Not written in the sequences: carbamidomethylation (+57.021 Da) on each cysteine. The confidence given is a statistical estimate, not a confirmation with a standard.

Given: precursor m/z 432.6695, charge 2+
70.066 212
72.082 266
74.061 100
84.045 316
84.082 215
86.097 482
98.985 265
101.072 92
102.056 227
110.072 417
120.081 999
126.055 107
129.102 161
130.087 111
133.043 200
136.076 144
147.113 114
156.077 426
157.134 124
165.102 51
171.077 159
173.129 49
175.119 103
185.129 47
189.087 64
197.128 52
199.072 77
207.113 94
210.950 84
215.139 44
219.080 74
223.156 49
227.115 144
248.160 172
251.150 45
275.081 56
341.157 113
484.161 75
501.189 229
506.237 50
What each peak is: 156.077 [y(1)]; 227.115 [y(2)]; 341.157 [y(3)]; 501.189 [y(4)]; 484.161 [y(4)-NH3]; 199.072 [b(2)-H2O]; 102.056 [a(1)]; 189.087 [a(2)]; 275.081 [internal CN]; 84.045 [imm E-H2O]; 110.072 [imm H]; 120.081 [imm F]; 133.043 [imm C(cam)]
Top hit: ESFCNAH
Probability correct: 0.95
PTMs: only the fixed ones | Chemical formula: C35H49N11O13S | Calculated mass: 863.3232 Da | Error: +1.4 ppm | Matched intensity: 49% | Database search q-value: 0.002 | Cleavage: one end was not made by the enzyme | Order not shown by the fragments: E1-F3

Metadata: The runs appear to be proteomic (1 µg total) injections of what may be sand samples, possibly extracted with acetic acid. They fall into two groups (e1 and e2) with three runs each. The proteins underwent trypsin digestion. The method of fragmentation was HCD.